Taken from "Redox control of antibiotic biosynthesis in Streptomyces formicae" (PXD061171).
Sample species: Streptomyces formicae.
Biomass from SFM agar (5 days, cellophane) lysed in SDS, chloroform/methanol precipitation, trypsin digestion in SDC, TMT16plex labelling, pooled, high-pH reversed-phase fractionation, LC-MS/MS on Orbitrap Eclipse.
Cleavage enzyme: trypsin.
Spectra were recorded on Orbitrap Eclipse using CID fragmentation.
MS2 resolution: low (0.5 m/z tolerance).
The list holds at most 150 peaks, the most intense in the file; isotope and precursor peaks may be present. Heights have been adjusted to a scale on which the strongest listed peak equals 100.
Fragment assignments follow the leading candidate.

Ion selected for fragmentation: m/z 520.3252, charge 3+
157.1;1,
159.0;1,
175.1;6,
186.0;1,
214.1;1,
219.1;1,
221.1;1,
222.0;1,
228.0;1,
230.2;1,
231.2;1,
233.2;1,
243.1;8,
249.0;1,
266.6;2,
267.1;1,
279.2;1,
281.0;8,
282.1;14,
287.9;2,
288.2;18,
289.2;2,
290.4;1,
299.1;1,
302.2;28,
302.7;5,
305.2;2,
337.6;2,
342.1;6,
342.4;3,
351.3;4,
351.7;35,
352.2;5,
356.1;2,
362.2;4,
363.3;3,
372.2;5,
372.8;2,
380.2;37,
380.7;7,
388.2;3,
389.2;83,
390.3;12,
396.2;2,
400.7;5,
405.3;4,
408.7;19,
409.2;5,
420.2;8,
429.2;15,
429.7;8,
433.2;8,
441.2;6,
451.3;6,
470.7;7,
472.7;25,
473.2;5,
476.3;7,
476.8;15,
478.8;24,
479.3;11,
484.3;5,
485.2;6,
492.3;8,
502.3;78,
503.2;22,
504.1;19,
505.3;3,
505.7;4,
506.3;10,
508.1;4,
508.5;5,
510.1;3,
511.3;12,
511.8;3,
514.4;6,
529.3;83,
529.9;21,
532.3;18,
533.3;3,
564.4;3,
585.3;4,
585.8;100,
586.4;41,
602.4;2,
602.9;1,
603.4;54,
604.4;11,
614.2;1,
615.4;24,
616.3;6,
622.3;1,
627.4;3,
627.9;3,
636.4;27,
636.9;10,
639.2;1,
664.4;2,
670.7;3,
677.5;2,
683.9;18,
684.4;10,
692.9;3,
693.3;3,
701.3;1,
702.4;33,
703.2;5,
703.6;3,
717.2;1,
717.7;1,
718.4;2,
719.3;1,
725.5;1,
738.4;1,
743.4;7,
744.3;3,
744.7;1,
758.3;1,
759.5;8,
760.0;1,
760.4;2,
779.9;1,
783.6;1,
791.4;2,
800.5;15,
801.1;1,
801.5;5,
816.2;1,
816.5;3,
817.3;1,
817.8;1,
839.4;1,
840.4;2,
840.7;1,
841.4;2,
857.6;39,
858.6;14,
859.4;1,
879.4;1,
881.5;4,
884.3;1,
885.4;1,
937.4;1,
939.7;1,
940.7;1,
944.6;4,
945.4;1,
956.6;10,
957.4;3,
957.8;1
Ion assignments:
175.1 → y1
288.2 → y2
389.2 → y3
502.3 → y4
615.4 → y5
743.4 → y6
800.5 → y7
857.6 → y8
429.2 → y8++
956.6 → y9
478.8 → y9++
433.2 → b1
532.3 → b2
603.4 → b3
302.2 → b3++
702.4 → b4
351.7 → b4++
759.5 → b5
380.2 → b5++
816.5 → b6
408.7 → b6++
944.6 → b7
472.7 → b7++
529.3 → b8++
585.8 → b9++
636.4 → b10++
484.3 → y4-H2O
420.2 → y8-H2O++
683.9 → b11-H2O++
405.3 → a1
390.3 → y3 13C
503.2 → y4 13C
533.3 → b2 13C
604.4 → b3 13C
616.3 → y5 13C
703.2 → b4 13C
744.3 → y6 13C
858.6 → y8 13C
945.4 → b7 13C
957.4 → y9 13C
Candidate: [+304.2071]-QVAVGGQLLTLR
Probability correct: 0.99
Runners-up: -
Modifications: a TMTpro tag on the N-terminus; Formula: C63[13C]7H124N18[15N]2O19; Theoretical neutral mass: 1557.9527 Da; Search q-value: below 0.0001; Protein match: Dihydrofolate synthase/folylpolyglutamate synthase (KY5_2728c, A0A291Q898); Residues: 310-321; Taxon: Streptomyces formicae